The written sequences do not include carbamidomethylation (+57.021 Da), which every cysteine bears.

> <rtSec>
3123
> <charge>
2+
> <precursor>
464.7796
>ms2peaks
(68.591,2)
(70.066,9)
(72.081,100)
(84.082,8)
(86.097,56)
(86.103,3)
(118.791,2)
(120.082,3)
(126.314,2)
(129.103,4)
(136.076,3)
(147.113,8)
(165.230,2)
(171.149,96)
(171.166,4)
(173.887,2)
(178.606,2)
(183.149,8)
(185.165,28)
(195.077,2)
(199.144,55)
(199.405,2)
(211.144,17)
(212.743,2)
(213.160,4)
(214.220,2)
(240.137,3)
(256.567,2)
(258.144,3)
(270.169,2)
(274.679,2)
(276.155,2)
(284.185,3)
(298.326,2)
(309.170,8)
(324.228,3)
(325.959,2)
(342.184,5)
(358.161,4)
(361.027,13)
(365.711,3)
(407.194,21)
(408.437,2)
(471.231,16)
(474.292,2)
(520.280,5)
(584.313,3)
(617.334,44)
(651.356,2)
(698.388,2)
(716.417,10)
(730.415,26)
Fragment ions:
147.113: y1
276.155: y2
407.194: y3
520.280: y4
617.334: y5
309.170: y5++
730.415: y6
365.711: y6++
199.144: b2
129.103: y1-H2O
258.144: y2-H2O
171.149: a2
183.149: LP-CO internal
185.165: VL-CO internal
211.144: LP internal
213.160: VL internal
324.228: LPL internal
342.184: PLM internal
70.066: imm. P
72.081: imm. V
84.082: imm. K-NH3
86.097: imm. L/I
Sequence: VVLPLMEK
Conf.: 0.99
Could also be: none
Molecular formula: C43H77N9O11S; Theoretical neutral mass: 927.5463 Da; Error: -1.8 ppm; Bonds covered: 6 of 7; Protein match: Ryanodine receptor (RyR, Q24498); Neutral mass: 927.545 Da; Stretches of unproven order: none

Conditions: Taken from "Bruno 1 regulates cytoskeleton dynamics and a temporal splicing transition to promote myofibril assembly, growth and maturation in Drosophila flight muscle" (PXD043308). The analysed material came from Drosophila melanogaster. Recorded for this sample: material: flight muscle. Enzymatic digestion was performed using trypsin. Tandem mass spectra were obtained on Q Exactive HF by means of HCD fragmentation.